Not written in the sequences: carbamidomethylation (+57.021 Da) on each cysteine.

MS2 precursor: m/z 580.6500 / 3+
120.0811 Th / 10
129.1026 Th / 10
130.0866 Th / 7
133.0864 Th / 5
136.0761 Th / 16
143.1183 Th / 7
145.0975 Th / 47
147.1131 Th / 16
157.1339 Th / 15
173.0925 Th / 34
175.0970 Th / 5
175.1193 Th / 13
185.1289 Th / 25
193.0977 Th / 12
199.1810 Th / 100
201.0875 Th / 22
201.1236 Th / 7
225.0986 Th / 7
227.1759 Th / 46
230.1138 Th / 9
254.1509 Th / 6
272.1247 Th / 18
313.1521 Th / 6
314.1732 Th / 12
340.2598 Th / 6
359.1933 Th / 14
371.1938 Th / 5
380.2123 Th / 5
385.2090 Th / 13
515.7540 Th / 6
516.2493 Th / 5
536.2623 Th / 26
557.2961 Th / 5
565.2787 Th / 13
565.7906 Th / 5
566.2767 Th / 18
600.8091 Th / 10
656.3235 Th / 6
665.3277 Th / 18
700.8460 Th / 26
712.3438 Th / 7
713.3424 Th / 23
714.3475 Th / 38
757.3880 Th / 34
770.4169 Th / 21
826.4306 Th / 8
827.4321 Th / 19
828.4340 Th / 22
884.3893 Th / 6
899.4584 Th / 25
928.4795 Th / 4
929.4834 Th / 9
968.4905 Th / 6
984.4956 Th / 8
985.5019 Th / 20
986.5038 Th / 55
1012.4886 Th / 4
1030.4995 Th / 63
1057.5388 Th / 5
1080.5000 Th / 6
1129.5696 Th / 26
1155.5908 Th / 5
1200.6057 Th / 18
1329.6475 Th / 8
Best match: LILAEAVMEGRPTPDK [secure, 99%]
Calculated monoisotopic mass: 1738.9288 Da
Mass error: -0.3 ppm
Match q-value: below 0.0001
Ion assignments:
129.1026  y1-H2O
130.0866  y1-NH3
147.1131  y1
157.1339  int(LA-CO)
173.0925  int(AE-CO)
185.1289  int(LA)
199.1810  a2
201.0875  int(AE)
227.1759  b2
272.1247  int(AEA)
314.1732  int(LAE)
340.2598  b3
359.1933  y3
371.1938  int(AEAV)
385.2090  int(LAEA)
515.7540  y9++
557.2961  y5
600.8091  y11++
656.3235  y12-H2O++
665.3277  y12++
700.8460  y13++
757.3880  y14++
770.4169  y7
899.4584  y8
1012.4886  y9-H2O
1030.4995  y9
1129.5696  y10
1200.6057  y11
1329.6475  y12

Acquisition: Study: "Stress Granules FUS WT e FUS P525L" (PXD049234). The sample originates from Homo sapiens. Arsenite-induced stress granules enriched by mild lysis and differential centrifugation, immunoprecipitated via GFP-G3BP1 on magnetic beads; on-bead reduction, alkylation, digestion, desalting; LC-MS/MS on Orbitrap Exploris 480, positive ESI. Sample details: material: stress granule immunoprecipitate; genotype: FUS P525L; treatment: anti-GFP pull-down (GFP-G3BP1); stress: sodium arsenite 0.5 mM. The protein sample was treated with trypsin for digestion. The peptide ions were fragmented by HCD; the mass spectrometer was Orbitrap Exploris 480.